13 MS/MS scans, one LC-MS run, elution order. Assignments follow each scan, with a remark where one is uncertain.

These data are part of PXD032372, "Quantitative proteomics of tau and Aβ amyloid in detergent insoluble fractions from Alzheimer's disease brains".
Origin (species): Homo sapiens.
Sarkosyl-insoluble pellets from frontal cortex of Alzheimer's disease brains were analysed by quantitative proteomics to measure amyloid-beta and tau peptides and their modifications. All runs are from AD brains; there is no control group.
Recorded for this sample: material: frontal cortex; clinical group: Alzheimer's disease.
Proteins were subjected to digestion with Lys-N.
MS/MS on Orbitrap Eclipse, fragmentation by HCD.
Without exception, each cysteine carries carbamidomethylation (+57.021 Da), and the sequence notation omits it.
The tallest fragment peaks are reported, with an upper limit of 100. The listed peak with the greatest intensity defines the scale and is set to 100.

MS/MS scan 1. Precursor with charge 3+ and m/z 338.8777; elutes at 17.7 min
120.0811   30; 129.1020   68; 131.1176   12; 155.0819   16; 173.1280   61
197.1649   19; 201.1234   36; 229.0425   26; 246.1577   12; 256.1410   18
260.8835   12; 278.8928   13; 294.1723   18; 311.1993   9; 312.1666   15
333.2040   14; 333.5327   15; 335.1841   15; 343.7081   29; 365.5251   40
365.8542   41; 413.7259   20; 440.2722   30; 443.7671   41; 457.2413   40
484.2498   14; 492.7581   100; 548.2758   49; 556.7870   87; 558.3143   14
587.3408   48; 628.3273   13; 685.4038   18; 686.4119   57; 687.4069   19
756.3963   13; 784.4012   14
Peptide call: KSIVFHRK, fairly confident
PTMs: none
Monoisotopic mass: 1013.6134 Da
Intensity explained: 31%
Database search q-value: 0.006
Observed mass: 1013.611 Da
Assigned peaks: 440.27 [y3], 587.34 [y4], 294.17 [y4 2+], 686.41 [y5], 343.71 [y5 2+], 443.77 [y7 2+], 129.10 [y1-H2O], 333.20 [precursor-NH3 3+], 120.08 [F immonium]

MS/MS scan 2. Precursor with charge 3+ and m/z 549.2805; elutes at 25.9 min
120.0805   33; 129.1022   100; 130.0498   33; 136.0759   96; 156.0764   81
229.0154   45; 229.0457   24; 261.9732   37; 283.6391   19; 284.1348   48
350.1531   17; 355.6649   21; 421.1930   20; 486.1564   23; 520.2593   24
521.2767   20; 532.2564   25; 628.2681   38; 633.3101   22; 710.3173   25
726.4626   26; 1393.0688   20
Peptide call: KSRILQYESEQQH, fairly confident
PTMs: none
Monoisotopic mass: 1644.8220 Da
Intensity explained: 36%
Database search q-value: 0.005
Observed mass: 1644.820 Da
Assigned peaks: 156.08 [y1], 284.13 [y2], 628.27 [y5], 726.46 [b6], 136.08 [Y immonium]

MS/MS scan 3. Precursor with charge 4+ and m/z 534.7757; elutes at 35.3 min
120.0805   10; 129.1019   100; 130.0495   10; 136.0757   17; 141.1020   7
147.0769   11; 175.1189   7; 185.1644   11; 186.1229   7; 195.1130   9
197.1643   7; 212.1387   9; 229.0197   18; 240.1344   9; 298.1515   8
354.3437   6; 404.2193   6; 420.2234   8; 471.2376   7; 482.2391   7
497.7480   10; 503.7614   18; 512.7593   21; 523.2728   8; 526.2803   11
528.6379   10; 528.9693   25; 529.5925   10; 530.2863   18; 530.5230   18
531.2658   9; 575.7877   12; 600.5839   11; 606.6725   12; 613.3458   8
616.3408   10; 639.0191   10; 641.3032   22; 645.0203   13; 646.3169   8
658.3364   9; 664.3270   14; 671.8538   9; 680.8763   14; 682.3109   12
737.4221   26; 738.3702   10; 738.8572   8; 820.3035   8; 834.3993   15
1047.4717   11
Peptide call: KQLVEEKMERDAQFTQR, fairly confident
PTMs: none
Monoisotopic mass: 2135.0793 Da
Intensity explained: 15%
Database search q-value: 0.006
Observed mass: 2135.074 Da
Assigned peaks: 175.12 [y1], 404.22 [y3], 575.79 [y9 2+], 641.30 [y10 2+], 834.40 [y13 2+], 240.13 [b2-NH3], 120.08 [b2-H2O 2+], 530.52 [precursor-NH3 4+]

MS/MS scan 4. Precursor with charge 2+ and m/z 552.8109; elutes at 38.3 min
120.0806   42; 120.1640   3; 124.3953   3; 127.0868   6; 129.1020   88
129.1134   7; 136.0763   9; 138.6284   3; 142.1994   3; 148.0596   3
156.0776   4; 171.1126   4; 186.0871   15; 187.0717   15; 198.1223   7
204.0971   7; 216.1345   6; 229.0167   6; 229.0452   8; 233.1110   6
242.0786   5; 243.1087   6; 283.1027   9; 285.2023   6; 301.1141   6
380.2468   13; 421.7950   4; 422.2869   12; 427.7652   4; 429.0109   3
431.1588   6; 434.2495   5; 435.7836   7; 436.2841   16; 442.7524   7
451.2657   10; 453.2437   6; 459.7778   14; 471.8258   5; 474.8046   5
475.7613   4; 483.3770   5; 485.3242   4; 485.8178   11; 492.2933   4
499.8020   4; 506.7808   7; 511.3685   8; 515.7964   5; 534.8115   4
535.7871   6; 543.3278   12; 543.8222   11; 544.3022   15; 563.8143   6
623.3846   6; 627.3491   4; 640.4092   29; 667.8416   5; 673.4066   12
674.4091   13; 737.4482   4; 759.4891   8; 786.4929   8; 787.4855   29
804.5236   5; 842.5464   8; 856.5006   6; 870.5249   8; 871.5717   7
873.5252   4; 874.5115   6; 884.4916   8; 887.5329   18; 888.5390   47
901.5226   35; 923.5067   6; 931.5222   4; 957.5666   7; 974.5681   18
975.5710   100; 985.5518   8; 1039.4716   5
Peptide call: KRLLEFNQG, fairly confident
PTMs: none
Monoisotopic mass: 1103.6087 Da
Intensity explained: 29%
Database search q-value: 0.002
Observed mass: 1103.607 Da
Assigned peaks: 204.10 [y2], 285.20 [b2], 511.37 [b4], 640.41 [b5], 787.49 [b6], 901.52 [b7], 451.27 [b7 2+], 186.09 [y2-H2O], 187.07 [y2-NH3], 301.11 [y3-NH3], 623.38 [b5-NH3], 884.49 [b7-NH3], 442.75 [b7-NH3 2+], 506.78 [b8-NH3 2+], 483.38 [a4], 759.49 [a6], 873.53 [a7], 544.30 [precursor-NH3 2+], 120.08 [F immonium], 129.11 [R immonium]

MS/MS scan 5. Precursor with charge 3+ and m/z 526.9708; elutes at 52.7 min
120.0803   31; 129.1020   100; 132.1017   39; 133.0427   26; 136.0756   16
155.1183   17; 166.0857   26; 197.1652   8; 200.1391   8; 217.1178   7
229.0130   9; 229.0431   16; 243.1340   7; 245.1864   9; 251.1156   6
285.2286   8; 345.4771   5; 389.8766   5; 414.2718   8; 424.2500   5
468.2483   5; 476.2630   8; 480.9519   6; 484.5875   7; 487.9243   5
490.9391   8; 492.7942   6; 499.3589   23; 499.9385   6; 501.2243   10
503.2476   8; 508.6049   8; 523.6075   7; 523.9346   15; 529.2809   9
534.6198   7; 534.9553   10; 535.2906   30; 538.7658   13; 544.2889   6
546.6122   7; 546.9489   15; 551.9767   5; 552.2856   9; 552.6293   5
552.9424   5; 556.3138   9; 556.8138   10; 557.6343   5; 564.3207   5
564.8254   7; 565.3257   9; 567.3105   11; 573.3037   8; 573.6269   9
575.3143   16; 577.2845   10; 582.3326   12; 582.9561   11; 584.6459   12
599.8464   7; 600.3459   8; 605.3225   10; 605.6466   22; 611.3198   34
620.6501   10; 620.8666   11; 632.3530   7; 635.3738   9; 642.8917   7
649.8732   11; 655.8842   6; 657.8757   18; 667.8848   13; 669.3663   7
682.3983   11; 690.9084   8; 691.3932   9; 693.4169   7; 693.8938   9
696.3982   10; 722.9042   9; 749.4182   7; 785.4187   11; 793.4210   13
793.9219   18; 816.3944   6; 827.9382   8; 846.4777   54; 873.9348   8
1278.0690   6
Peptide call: KIEYAKPTRLNVF, confident
PTMs: none
Monoisotopic mass: 1577.8930 Da
Intensity explained: 15%
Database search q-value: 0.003
Observed mass: 1577.891 Da
Assigned peaks: 166.09 [y1], 749.42 [y6], 846.48 [y7], 669.37 [y11 2+], 605.32 [b5], 657.88 [b11 2+], 120.08 [F immonium], 136.08 [Y immonium]

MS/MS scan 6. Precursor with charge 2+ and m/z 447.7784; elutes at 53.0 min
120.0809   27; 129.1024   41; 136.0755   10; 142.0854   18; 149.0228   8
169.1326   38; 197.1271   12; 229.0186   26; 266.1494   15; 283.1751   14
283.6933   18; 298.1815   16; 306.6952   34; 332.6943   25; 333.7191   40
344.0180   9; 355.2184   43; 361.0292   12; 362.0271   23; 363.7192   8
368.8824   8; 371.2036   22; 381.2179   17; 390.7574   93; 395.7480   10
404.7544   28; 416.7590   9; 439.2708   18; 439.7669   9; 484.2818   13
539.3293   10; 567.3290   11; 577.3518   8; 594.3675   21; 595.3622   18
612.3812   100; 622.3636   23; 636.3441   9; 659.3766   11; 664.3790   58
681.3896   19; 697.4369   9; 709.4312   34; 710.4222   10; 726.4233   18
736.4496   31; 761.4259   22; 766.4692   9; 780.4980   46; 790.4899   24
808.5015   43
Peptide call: KGPGLRAVP, doubtful or KGPPRNLL, doubtful
More than one peptide fits the precursor and some of the fragments.
Observed mass: 893.542 Da
Assigned peaks, assuming the first: 612.38 [y6], 306.70 [y6 2+], 709.43 [y7], 355.22 [y7 2+], 766.47 [y8], 283.18 [b3], 197.13 [y2-H2O], 595.36 [y6-NH3], 298.18 [y6-NH3 2+], 266.15 [b3-NH3], 439.27 [precursor-NH3 2+], 594.37 [internal PGLRAV]

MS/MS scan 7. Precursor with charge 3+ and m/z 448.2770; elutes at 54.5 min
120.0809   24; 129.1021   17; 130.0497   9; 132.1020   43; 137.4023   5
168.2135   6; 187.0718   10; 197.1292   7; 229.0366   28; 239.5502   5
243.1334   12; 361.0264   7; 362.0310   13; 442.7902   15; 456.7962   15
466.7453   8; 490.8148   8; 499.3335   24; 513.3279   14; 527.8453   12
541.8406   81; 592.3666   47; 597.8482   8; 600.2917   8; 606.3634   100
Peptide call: KRRLGLSTLGEL, fairly confident
PTMs: none
Monoisotopic mass: 1341.8092 Da
Intensity explained: 54%
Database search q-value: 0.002
Observed mass: 1341.809 Da
Assigned peaks: 132.10 [y1], 456.80 [b8 2+], 513.33 [b9 2+], 541.84 [b10 2+], 606.36 [b11 2+], 243.13 [y2-H2O], 597.85 [b11-NH3 2+], 187.07 [internal GE]

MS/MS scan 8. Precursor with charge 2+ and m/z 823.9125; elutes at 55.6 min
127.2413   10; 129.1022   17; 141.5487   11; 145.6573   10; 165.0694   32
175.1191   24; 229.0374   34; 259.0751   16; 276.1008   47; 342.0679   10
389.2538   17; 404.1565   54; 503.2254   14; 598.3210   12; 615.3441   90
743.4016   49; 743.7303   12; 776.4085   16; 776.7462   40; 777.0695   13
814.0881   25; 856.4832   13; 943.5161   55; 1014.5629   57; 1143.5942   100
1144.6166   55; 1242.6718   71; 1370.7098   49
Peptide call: no reliable match
Observed mass: 1645.810 Da

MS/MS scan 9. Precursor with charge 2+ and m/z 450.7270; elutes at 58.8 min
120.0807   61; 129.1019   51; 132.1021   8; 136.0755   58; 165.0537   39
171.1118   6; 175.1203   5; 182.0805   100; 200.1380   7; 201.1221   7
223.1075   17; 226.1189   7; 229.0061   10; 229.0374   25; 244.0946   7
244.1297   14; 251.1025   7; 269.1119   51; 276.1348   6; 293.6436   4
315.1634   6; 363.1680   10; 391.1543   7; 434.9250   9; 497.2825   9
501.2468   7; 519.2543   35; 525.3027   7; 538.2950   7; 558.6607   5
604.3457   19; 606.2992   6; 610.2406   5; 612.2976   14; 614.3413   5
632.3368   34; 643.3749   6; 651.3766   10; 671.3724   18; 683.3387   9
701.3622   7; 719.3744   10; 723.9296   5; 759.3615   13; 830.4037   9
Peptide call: KDAGFLSY, fairly confident
PTMs: none
Monoisotopic mass: 899.4389 Da
Intensity explained: 56%
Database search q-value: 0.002
Observed mass: 899.439 Da
Assigned peaks: 182.08 [y1], 269.11 [y2], 244.13 [b2], 315.16 [b3], 519.25 [b5], 632.34 [b6], 719.37 [b7], 251.10 [y2-H2O], 226.12 [b2-H2O], 501.25 [b5-H2O], 701.36 [b7-H2O], 604.35 [a6], 201.12 [internal LS], 276.13 [internal AGF], 120.08 [F immonium], 136.08 [Y immonium]

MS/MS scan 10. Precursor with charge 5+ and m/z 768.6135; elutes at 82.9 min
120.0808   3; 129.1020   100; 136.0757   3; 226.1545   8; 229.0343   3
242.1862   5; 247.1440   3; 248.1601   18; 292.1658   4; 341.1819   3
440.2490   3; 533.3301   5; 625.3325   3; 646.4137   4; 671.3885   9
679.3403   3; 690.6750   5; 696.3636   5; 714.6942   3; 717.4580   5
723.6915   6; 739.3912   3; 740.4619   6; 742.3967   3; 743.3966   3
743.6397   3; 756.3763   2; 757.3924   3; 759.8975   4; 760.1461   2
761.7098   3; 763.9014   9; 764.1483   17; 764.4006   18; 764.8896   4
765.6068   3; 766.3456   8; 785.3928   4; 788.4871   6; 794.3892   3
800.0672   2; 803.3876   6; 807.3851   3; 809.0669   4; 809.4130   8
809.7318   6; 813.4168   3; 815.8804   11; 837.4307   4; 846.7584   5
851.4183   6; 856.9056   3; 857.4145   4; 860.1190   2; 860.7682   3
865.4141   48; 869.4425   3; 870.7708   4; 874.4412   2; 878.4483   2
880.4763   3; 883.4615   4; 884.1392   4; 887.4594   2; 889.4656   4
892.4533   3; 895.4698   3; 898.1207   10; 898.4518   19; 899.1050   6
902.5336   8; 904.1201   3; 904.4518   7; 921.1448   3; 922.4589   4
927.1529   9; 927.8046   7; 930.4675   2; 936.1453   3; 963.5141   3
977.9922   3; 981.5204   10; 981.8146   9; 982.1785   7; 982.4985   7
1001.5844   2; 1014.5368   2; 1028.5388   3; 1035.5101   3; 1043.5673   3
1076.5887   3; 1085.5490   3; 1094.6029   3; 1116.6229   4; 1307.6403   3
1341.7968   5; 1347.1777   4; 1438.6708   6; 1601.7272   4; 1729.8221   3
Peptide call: unassigned
Observed mass: 3838.031 Da

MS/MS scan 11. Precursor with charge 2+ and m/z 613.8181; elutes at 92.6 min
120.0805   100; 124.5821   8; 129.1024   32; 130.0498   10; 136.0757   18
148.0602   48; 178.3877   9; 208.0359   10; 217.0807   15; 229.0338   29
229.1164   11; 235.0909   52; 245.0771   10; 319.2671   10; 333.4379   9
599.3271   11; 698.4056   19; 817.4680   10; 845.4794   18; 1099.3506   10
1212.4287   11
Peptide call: KLLDEVFFSE, fairly confident
PTMs: none
Monoisotopic mass: 1225.6231 Da
Intensity explained: 63%
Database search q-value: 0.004
Observed mass: 1225.622 Da
Assigned peaks: 148.06 [y1], 235.09 [y2], 698.41 [b6], 845.48 [b7], 130.05 [y1-H2O], 217.08 [y2-H2O], 229.12 [internal LD], 245.08 [internal DE], 120.08 [F immonium]

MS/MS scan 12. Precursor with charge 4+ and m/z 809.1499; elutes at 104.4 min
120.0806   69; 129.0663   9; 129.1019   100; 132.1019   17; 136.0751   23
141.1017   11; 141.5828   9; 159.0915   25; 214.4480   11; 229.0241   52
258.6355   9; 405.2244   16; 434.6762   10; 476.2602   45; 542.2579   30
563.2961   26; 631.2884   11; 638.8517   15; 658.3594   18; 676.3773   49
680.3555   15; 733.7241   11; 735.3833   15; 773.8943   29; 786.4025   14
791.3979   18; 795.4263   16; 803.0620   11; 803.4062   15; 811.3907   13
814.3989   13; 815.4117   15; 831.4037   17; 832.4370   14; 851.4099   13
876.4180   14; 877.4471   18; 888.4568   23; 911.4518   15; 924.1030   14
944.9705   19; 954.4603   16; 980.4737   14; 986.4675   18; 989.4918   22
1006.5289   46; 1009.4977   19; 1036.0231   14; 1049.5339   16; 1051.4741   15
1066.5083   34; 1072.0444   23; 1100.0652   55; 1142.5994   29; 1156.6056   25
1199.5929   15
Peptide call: KIFDEENILNELNDPLREEIVNFNCR, fairly confident
PTMs: only the fixed ones
Monoisotopic mass: 3232.5823 Da
Intensity explained: 19%
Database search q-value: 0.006
Observed mass: 3232.570 Da
Assigned peaks: 773.89 [y12 2+], 831.40 [y13 2+], 944.97 [y15 2+], 1009.50 [y16 2+], 1066.51 [y17 2+], 876.42 [b7], 989.49 [b8], 1199.59 [b10-NH3], 120.08 [F immonium]

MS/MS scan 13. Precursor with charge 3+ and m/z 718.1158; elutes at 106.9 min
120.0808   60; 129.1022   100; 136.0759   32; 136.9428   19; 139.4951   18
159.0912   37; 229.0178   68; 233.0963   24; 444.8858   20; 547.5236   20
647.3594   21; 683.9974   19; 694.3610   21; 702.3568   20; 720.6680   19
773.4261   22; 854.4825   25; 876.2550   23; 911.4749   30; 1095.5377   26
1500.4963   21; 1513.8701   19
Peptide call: unidentified
Observed mass: 2151.326 Da